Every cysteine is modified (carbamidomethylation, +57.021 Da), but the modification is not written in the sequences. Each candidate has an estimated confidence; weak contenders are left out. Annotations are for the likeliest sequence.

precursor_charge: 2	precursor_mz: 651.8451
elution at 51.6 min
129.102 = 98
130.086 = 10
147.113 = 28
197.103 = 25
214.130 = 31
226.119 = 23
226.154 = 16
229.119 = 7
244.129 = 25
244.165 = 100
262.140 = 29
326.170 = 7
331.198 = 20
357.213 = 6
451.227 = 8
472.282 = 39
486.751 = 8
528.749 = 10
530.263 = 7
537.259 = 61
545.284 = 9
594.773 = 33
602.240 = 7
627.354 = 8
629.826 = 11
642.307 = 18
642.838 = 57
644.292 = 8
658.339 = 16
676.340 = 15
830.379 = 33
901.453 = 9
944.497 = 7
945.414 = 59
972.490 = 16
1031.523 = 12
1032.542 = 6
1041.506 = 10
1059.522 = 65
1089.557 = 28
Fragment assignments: y1-H2O+ (129.102) | y1-NH3+ (130.086) | y1+ (147.113) | b2-NH3+ (197.103) | b2+ (214.130) | internal PQ (226.119) | y2-H2O+ (226.154) | y2+ (244.165) | y3+ (331.198) | b8++ (451.227) | b9++ (486.751) | b10++ (530.263) | y10++ (545.284) | prec-H2O++ (642.838) | b6+ (676.340) | b8+ (901.453) | a9+ (944.497) | b9+ (972.490) | a10+ (1031.523) | b10-H2O+ (1041.506) | b10+ (1059.522) | y10+ (1089.557)
Matches: {"GRPYTTPQASPK": "very high, 99%"}
PTMs: none
Molecular formula: C57H91N17O18
Calculated mass: 1301.6728 Da
Matched intensity: 61%
Bond coverage: 6 of 11
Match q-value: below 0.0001
Measured neutral mass: 1301.676 Da
Stretches of unproven order: G1-R2, P3-T6, P7-Q8

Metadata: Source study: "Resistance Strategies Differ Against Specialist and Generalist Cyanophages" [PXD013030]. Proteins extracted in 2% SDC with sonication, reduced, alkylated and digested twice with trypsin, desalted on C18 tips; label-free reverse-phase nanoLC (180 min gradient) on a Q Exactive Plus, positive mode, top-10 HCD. Experimental condition: organism: Synechococcus; treatment: cyanophage infection. The digesting enzyme was trypsin. The fragmentation method was HCD.